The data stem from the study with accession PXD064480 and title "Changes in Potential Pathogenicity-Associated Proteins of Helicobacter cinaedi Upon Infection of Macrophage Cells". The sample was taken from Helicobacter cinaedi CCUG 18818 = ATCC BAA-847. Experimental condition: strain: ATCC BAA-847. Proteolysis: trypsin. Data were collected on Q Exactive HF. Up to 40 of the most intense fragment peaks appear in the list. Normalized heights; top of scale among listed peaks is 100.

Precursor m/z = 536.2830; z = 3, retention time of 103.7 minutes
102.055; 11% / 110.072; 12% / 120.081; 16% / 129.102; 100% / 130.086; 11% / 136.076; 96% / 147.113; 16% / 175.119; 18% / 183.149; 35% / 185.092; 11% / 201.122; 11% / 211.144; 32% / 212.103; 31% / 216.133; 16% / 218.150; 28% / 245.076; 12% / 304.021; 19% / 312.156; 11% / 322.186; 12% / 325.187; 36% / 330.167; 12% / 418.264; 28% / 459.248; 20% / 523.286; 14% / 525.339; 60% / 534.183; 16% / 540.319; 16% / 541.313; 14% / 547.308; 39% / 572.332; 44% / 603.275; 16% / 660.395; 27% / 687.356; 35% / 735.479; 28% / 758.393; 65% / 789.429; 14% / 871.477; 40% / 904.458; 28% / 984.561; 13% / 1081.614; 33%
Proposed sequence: SKPNLYDELESLAK [99%]
Calculated monoisotopic mass: 1605.8250 Da
Intensity explained: 53%
Taxon: Helicobacter cinaedi
Measured neutral mass: 1605.827 Da
Interpreted peaks:
102.055; 11% "E immonium" / 110.072; 12% "?" / 120.081; 16% "?" / 129.102; 100% "y1-H2O+" / 130.086; 11% "y1-NH3+" / 136.076; 96% "Y immonium" / 147.113; 16% "y1+" / 175.119; 18% "?" / 183.149; 35% "?" / 185.092; 11% "?" / 201.122; 11% "y2-NH3+" / 211.144; 32% "?" / 212.103; 31% "?" / 216.133; 16% "b2+" / 218.150; 28% "y2+" / 245.076; 12% "?" / 304.021; 19% "?" / 312.156; 11% "int(LES-H2O)" / 322.186; 12% "y6-NH3++" / 325.187; 36% "int(PNL)" / 330.167; 12% "int(LES)" / 418.264; 28% "y4+" / 459.248; 20% "?" / 523.286; 14% "b5-NH3+" / 525.339; 60% "?" / 534.183; 16% "?" / 540.319; 16% "b5+" / 541.313; 14% "?" / 547.308; 39% "y5+" / 572.332; 44% "?" / 603.275; 16% "int(PNLYD)" / 660.395; 27% "y6+" / 687.356; 35% "y12-H2O++" / 735.479; 28% "?" / 758.393; 65% "?" / 789.429; 14% "y7+" / 871.477; 40% "?" / 904.458; 28% "y8+" / 984.561; 13% "?" / 1081.614; 33% "?"